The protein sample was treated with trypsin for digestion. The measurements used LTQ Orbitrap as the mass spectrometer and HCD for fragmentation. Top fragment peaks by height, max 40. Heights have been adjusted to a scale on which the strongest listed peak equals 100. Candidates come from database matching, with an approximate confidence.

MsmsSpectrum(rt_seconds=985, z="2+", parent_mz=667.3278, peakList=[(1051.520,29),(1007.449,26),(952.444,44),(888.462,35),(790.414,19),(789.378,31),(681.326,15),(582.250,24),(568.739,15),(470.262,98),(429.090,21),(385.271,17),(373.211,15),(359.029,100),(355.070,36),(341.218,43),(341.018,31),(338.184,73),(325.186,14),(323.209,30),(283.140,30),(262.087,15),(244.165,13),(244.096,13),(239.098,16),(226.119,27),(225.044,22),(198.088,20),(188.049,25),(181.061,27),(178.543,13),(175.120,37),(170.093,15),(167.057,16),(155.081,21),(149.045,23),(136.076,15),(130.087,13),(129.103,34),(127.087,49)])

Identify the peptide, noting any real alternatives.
{"GPQVYTM(+15.99)APPKE": "almost certain"}

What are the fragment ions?
470.262 [y4], 127.087 [a2], 952.444 [y8], 789.378 [y7], 323.209 [internal-PPK], 283.140 [b3], 1051.520 [y9], 155.081 [b2], 373.211 [y3], 136.076 [imm. Y], 325.186 [internal-PQV]

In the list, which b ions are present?
b2 and b3.

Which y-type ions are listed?
y3, y4, y7, y8 and y9.

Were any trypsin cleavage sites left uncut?
Cleavage was missed after K11, for a total of 1.